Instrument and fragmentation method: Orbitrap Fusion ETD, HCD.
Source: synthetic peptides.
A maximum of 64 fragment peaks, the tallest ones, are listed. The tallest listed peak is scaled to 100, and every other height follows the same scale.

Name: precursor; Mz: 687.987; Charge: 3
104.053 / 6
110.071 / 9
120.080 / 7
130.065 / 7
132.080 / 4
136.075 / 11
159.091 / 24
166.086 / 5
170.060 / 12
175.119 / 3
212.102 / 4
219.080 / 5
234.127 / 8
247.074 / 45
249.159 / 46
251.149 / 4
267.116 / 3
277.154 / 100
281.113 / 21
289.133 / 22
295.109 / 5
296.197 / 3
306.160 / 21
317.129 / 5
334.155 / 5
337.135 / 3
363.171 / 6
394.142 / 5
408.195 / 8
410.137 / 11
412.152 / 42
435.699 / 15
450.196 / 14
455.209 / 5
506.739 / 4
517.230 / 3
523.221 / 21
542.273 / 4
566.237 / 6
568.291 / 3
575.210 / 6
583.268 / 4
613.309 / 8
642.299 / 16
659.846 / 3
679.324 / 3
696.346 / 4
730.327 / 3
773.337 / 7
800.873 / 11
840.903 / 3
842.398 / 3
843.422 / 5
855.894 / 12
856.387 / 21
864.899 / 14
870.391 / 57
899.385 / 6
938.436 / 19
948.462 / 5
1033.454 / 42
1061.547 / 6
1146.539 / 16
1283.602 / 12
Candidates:
  WFQSMVHIYPC[+57.0215]AFYGR (confident)
Elemental formula: C98H132N24O22S2
Calculated mass: 2060.9389 Da
Neutral mass: 2060.939 Da
Fragment assignments:
| m/z | ion |
|---|---|
| 277.154 | int. IY |
| 870.391 | y7 |
| 249.159 | int. IY-CO |
| 1033.454 | y8 |
| 159.091 | Imm-W |
| 856.387 | y14-NH3++ |
| 306.160 | a2 |
| 938.436 | y15++ |
| 1146.539 | y9 |
| 642.299 | y10++ |
| 435.699 | y7++ |
| 864.899 | y14++ |
| 450.196 | b7-NH3++ |
| 855.894 | y14-H2O++ |
| 1283.602 | y10 |
| 136.075 | Imm-Y |
| 800.873 | y13++ |
| 110.071 | Imm-H |
| 613.309 | y5 |
| 773.337 | y6 |
| 120.080 | Imm-F |
| 363.171 | int. FQS |
| 104.053 | Imm-M |
| 899.385 | b7-NH3 |
| 334.155 | b2 |
| 455.209 | int. SMVH |
| 219.080 | int. SM |
| 542.273 | y4 |
| 251.149 | int. HI |
| 506.739 | b8-NH3++ |
| 517.230 | y8++ |
| 175.119 | y1 |